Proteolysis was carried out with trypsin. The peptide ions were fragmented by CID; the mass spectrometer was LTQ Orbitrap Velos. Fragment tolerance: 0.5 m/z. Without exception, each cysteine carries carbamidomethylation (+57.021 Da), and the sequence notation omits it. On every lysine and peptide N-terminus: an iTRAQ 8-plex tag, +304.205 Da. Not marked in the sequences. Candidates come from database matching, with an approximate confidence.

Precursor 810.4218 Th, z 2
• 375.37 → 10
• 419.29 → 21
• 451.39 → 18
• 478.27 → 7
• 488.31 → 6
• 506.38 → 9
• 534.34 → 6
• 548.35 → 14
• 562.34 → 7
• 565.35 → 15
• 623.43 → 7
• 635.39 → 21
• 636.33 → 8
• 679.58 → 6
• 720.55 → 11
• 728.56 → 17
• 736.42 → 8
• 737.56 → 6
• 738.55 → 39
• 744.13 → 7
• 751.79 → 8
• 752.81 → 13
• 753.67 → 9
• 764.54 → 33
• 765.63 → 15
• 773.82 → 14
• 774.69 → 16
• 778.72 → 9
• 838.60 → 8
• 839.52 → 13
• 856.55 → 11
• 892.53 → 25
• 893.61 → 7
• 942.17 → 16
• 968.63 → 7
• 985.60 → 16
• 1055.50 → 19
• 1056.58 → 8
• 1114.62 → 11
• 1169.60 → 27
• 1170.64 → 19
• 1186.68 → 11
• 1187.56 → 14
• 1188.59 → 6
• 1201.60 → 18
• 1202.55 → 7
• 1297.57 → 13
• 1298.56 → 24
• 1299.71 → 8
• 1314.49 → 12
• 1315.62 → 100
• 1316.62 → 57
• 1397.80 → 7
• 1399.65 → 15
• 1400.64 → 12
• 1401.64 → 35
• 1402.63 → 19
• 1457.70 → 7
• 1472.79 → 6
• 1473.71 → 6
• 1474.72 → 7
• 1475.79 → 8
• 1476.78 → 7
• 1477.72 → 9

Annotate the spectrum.
451.39 is y1 +K | 565.35 is y2 +N | 728.56 is y3 +Y | 856.55 is y4 +Q | 985.60 is y5 +E | 1114.62 is y6 +E | 1201.60 is y7 +S | 419.29 is b1 +N | 506.38 is b2 +S | 635.39 is b3 +E | 764.54 is b4 +E | 892.53 is b5 +Q | 1055.50 is b6 +Y | 1169.60 is b7 +N | 548.35 is y2-17 | 838.60 is y4-18 | 839.52 is y4-17 | 968.63 is y5-17 | 488.31 is b2-18 | 478.27 is a2 | 736.42 is a4 | 636.33 is b3 iso1 | 765.63 is b4 iso1 | 893.61 is b5 iso1 | 1056.58 is b6 iso1 | 1170.64 is b7 iso1 | 1202.55 is y7 iso1

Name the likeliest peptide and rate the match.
{"NSEEQYNK": 0.99}